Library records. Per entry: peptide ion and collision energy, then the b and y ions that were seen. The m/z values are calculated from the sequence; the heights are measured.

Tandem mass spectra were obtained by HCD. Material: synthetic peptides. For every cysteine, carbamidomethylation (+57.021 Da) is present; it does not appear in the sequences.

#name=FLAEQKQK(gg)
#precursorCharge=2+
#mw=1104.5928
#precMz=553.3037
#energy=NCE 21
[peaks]
261.156; 58% (y1)
332.197; 14% (b3)
389.214; 5% (y2)
423.227; 29% (y6(2+))
461.239; 10% (b4)
479.769; 11% (y7(2+))
517.309; 13% (y3)
589.298; 6% (b5)
645.368; 21% (y4)
717.393; 3% (b6)
774.410; 25% (y5)
845.452; 100% (b7)
958.532; 3% (y7)

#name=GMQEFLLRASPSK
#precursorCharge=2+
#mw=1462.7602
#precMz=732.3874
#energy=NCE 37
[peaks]
147.113; 80% (y1)
189.069; 34% (b2)
234.145; 82% (y2)
317.128; 35% (b3)
331.198; 69% (y3)
418.230; 19% (y4)
446.170; 22% (b4)
489.267; 10% (y5)
638.356; 11% (y11(2+))
645.368; 35% (y6)
758.452; 59% (y7)
871.536; 72% (y8)
975.508; 23% (b8)
1018.604; 100% (y9)
1133.577; 30% (b10)
1147.647; 74% (y10)
1230.630; 12% (b11)
1275.706; 35% (y11)

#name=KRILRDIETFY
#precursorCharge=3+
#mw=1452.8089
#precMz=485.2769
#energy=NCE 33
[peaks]
182.081; 100% (y1)
285.203; 4% (b2)
329.150; 8% (y2)
334.240; 4% (b5(2+))
391.753; 38% (b6(2+))
448.295; 5% (b7(2+))
512.817; 65% (b8(2+))
563.341; 81% (b9(2+))
636.875; 63% (b10(2+))

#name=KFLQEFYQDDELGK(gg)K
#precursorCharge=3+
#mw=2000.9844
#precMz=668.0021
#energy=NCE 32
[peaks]
147.113; 19% (y1)
276.171; 9% (b2)
389.255; 56% (b3)
446.272; 100% (y3)
517.313; 13% (b4)
559.356; 66% (y4)
646.356; 48% (b5)
688.399; 21% (y5)
793.424; 88% (b6)
803.426; 37% (y6)
918.453; 74% (y7)
956.488; 48% (b7)
1046.511; 12% (y8)
1084.546; 7% (b8)
1199.573; 7% (b9)
1443.643; 11% (b11)

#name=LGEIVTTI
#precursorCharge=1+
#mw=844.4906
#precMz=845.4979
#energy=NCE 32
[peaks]
171.113; 12% (b2)
233.150; 10% (y2)
300.155; 100% (b3)
334.197; 4% (y3)
413.239; 36% (b4)
512.308; 10% (b5)
613.356; 3% (b6)
714.403; 3% (b7)

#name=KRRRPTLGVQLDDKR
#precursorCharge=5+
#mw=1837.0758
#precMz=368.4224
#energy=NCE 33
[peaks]
152.111; 12% (y2(2+))
175.119; 60% (y1)
209.624; 65% (y3(2+))
265.840; 1% (b6(3+))
267.138; 5% (y4(2+))
285.203; 3% (b2)
299.206; 3% (b4(2+))
303.214; 100% (y2)
303.535; 2% (b7(3+))
322.542; 62% (b8(3+))
323.680; 3% (y5(2+))
355.565; 38% (b9(3+))
398.257; 32% (b6(2+))
418.241; 27% (y3)
441.304; 2% (b3)
454.799; 2% (b7(2+))
474.288; 6% (b12(3+))
483.309; 76% (b8(2+))
532.844; 36% (b9(2+))
533.268; 23% (y4)
596.873; 8% (b10(2+))
646.352; 5% (y5)

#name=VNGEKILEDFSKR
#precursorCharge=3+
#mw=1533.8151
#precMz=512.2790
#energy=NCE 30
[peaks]
175.119; 11% (y1)
269.161; 17% (y4(2+))
271.140; 3% (b3)
303.214; 4% (y2)
321.184; 2% (b6(2+))
326.674; 17% (y5(2+))
377.727; 1% (b7(2+))
390.246; 24% (y3)
391.196; 11% (y6(2+))
400.183; 1% (b4)
447.738; 18% (y7(2+))
504.280; 12% (y8(2+))
528.278; 14% (b5)
537.314; 32% (y4)
568.327; 1% (y9(2+))
632.848; 1% (y10(2+))
641.362; 39% (b6)
652.341; 62% (y5)
661.359; 14% (y11(2+))
680.859; 11% (b12(2+))
718.381; 100% (y12(2+))
754.446; 13% (b7)
781.384; 63% (y6)
883.488; 3% (b8)
894.468; 37% (y7)
998.515; 4% (b9)
1007.552; 18% (y8)

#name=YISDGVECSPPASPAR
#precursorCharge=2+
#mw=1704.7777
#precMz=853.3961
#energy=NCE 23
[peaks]
277.155; 26% (b2)
343.209; 31% (y3)
364.187; 10% (b3)
430.241; 31% (y4)
479.214; 10% (b4)
536.235; 8% (b5)
598.331; 14% (y6)
635.304; 20% (b6)
695.383; 100% (y7)
715.322; 72% (y14(2+))
764.346; 11% (b7)
782.416; 39% (y8)
924.377; 6% (b8)
942.446; 52% (y9)
1011.409; 26% (b9)
1071.489; 91% (y10)
1170.557; 6% (y11)
1227.579; 30% (y12)
1276.551; 14% (b12)
1342.606; 15% (y13)
1363.583; 14% (b13)
1429.638; 48% (y14)

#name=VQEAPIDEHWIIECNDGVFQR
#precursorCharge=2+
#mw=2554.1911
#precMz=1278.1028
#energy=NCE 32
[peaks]
175.119; 23% (y1)
228.134; 50% (b2)
303.178; 9% (y2)
357.177; 32% (b3)
428.214; 14% (b4)
450.246; 18% (y3)
606.336; 100% (y5)
835.406; 18% (y7)
837.396; 14% (y13(2+))
882.420; 14% (b8)
901.918; 9% (y14(2+))
995.436; 27% (y8)
1019.479; 32% (b9)
1064.500; 45% (y17(2+))
1100.018; 14% (y18(2+))
1124.479; 50% (y9)
1164.539; 9% (y19(2+))
1205.559; 18% (b10)
1237.563; 64% (y10)
1318.643; 27% (b11)
1350.647; 59% (y11)
1431.727; 18% (b12)
1536.726; 45% (y12)
1673.785; 14% (y13)
1802.828; 14% (y14)